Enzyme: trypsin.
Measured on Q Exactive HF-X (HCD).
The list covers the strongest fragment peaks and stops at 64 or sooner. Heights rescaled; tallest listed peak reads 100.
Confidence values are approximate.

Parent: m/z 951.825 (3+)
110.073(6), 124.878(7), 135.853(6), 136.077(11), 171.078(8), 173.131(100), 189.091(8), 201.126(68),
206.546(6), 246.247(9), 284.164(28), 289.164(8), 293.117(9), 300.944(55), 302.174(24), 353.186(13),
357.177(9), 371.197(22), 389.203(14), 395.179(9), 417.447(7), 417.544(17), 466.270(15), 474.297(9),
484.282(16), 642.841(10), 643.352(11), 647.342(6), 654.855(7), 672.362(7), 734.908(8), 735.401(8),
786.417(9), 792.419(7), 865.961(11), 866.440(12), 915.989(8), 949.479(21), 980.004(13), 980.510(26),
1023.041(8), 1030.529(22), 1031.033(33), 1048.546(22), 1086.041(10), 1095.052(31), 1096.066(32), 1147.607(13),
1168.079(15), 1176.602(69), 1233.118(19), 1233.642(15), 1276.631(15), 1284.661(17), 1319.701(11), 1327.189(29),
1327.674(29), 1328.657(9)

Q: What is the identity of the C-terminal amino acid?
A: Arginine, i.e. R.

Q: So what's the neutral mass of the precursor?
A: That works out to 2852.453 Da: (m/z − 1.00728) × 3.

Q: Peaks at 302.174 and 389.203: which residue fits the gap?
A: The distance between the peaks is 87.029, which fits the residue mass of serine (S), 87.032.

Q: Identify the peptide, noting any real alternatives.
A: TVTSLYETEVFDALHVVYNHFVNR
Chance of being right: 0.99

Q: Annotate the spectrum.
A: 289.164 -> y2, 672.362 -> y5, 786.417 -> y6, 949.479 -> y7, 1048.546 -> y8, 1147.607 -> y9, 1284.661 -> y10, 642.841 -> y10²⁺, 734.908 -> y12²⁺, 792.419 -> y13²⁺, 865.961 -> y14²⁺, 980.004 -> y16²⁺, 1030.529 -> y17²⁺, 1095.052 -> y18²⁺, 1176.602 -> y19²⁺, 1233.118 -> y20²⁺, 1276.631 -> y21²⁺, 1327.189 -> y22²⁺, 201.126 -> b2, 302.174 -> b3, 389.203 -> b4, 1086.041 -> y18-H2O²⁺, 1168.079 -> y19-NH3²⁺, 284.164 -> b3-H2O, 371.197 -> b4-H2O, 484.282 -> b5-H2O, 647.342 -> b6-H2O, 173.131 -> a2, 293.117 -> internal-YE, 110.073 -> immonium H, 136.077 -> immonium Y, 980.510 -> y16²⁺ 13C, 1031.033 -> y17²⁺ 13C